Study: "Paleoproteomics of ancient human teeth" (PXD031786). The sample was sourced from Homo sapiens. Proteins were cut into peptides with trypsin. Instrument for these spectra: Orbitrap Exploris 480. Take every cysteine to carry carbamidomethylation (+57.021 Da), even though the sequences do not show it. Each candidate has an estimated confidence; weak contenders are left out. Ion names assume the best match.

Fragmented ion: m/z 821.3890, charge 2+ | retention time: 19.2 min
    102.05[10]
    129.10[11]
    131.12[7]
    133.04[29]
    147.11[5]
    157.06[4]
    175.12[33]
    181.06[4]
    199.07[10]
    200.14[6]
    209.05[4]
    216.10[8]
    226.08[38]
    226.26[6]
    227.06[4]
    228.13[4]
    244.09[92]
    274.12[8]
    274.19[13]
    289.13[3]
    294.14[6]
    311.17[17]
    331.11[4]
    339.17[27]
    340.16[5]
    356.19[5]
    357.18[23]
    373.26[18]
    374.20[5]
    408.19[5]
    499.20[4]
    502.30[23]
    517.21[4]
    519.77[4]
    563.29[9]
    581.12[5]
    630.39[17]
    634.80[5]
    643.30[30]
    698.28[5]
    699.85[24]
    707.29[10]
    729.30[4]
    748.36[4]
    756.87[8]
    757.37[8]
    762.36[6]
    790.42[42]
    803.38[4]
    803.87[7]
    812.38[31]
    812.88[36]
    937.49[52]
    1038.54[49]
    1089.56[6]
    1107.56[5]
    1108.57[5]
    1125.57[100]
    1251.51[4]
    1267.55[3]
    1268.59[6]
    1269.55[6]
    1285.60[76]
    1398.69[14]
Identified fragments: 175.12: y1; 274.19: y2; 373.26: y3; 502.30: y4; 630.39: y5; 790.42: y6; 937.49: y7; 1038.54: y8; 519.77: y8^2; 1125.57: y9; 563.29: y9^2; 1285.60: y10; 643.30: y10^2; 1398.69: y11; 699.85: y11^2; 756.87: y12^2; 244.09: b2; 357.18: b3; 517.21: b4; 1107.56: y9-H2O; 634.80: y10-NH3^2; 748.36: y12-NH3^2; 226.08: b2-H2O; 339.17: b3-H2O; 499.20: b4-H2O; 1251.51: b10-H2O; 102.05: a1; 216.10: a2; 812.38: precursor-H2O^2; 812.88: precursor-NH3^2; 200.14: int(NL-CO); 228.13: int(NL); 274.12: int(LC); 289.13: int(CK); 133.04: imm(C(cam)); 757.37: y12^2 13C; 1108.57: y9-H2O 13C
Best hit: ENLCSTFCKEVVR [almost certain]
Modified residues: only the fixed ones
Molecular formula: C68H112N20O23S2
Calculated mass: 1640.7651 Da
Mass error: -1.0 ppm
Matched intensity: 84%
Bond coverage: 12 of 12
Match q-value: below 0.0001
Order not fixed by the main ion series: none